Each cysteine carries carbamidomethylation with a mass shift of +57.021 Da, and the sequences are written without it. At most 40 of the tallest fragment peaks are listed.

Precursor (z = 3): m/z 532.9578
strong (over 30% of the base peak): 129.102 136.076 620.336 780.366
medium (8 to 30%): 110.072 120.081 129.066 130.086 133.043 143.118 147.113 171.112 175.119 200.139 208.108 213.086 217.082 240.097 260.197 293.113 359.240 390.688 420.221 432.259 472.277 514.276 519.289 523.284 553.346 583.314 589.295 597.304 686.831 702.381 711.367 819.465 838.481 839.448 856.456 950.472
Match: QLKEELGAQQPDLK
Confidence: fairly high
Modified residues: none | Calculated monoisotopic mass: 1595.8519 Da | Bonds covered: 4 of 13 | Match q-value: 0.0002 | Protein: Sepiapterin reductase (Spr, Q64105) | Residues: 50-63
Fragment annotation: y1 +K = 147.113; y2 +L = 260.197; y4 +PD = 472.277; y8 = 856.456; y1-H2O = 129.102; y1-NH3 = 130.086; y5-NH3 = 583.314; y6-NH3 = 711.367; y8-NH3^2 = 420.221

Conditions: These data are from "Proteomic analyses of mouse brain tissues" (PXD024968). Sample species: Mus musculus. The digestion used trypsin. Fragmentation by HCD; spectra measured on Q Exactive HF.